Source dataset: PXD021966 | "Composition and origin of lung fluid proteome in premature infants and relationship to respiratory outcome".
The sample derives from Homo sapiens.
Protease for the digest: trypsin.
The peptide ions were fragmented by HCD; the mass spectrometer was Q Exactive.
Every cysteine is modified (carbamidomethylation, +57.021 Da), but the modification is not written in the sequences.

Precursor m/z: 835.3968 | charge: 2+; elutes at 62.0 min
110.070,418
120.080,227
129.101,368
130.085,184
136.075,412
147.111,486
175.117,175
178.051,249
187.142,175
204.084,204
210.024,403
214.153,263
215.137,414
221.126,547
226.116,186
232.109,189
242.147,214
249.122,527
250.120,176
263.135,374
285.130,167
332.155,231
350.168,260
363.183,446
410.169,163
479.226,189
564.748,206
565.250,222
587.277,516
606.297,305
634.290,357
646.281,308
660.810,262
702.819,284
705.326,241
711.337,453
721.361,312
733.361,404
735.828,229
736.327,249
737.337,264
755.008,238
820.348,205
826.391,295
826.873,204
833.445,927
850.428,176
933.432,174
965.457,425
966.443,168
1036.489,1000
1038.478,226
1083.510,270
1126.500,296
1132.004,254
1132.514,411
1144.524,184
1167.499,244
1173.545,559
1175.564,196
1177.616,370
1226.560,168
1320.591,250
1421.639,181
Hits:
* TFTFHADICTLSEK (confident, 99%)
Modified residues: only the fixed ones; Molecular formula: C74H112N18O24S; Matched intensity: 55%; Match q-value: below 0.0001; Species: Homo sapiens; Termini: one end was not made by the enzyme; Residues the ladder does not order: T1-F2, C9-L11, S12-E13
Peak identities: y9 (1036.49); y10 (1173.55); a2 (221.13); b2 (249.12); y10 2+ (587.28); y1 (147.11); y12 2+ (711.34); y3 (363.18); y8 (965.46); Imm-H (110.07); internal TL (215.14); y1-H2O (129.10); b5 (634.29); a5 (606.30); prec-H2O 2+ (826.39); y12-NH3 2+ (702.82); y6 (737.34); y11 2+ (660.81); b3 (350.17); y11 (1320.59); b6 (705.33); b3-H2O (332.16); Imm-F (120.08); b7 (820.35); prec-NH3 2+ (826.87); b4-H2O (479.23); y1-NH3 (130.09); y12 (1421.64); y7 (850.43); internal TL-CO (187.14); b8 (933.43); internal FH (285.13)